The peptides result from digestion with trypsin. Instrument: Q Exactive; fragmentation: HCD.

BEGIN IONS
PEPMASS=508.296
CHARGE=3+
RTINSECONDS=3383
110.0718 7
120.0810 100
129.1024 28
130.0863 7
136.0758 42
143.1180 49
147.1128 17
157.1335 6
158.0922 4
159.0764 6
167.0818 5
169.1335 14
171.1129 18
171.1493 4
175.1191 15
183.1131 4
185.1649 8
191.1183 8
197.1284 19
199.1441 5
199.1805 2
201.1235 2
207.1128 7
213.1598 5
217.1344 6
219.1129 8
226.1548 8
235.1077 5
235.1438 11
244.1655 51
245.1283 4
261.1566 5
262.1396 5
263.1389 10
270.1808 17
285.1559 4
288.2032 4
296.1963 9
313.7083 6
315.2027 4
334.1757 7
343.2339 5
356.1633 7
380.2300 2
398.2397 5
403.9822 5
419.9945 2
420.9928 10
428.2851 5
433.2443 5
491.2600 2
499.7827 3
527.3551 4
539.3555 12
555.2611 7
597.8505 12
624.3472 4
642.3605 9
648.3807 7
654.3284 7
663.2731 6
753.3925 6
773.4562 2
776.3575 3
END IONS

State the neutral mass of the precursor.
1521.866 Da, obtained as 3 × (m/z − 1.00728).

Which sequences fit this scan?
GIYVVAFSFPVVPK
Assignment confidence: confident

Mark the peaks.
mz,ion
120.0810,imm. F
129.1024,y1-H2O
130.0863,y1-NH3
136.0758,imm. Y
143.1180,a2
147.1128,y1
169.1335,internal PV-CO
171.1129,b2
171.1493,internal VV-CO
191.1183,internal AF-CO
197.1284,internal PV
199.1441,internal VV
207.1128,internal FS-CO
217.1344,internal FP-CO
219.1129,internal AF
226.1548,y2-H2O
235.1077,internal FS
235.1438,internal YV-CO
244.1655,y2
245.1283,internal FP
263.1389,internal YV
270.1808,y5^2
296.1963,internal PVV
334.1757,b3
343.2339,y3
433.2443,b4
539.3555,y5
773.4562,y7

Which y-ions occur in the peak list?
y1, y2, y3, y5 and y7.

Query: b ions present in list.
b2, b3 and b4.

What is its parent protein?
2-amino-3-ketobutyrate coenzyme A ligase (kbl, B6ESA3), residues 349 to 362.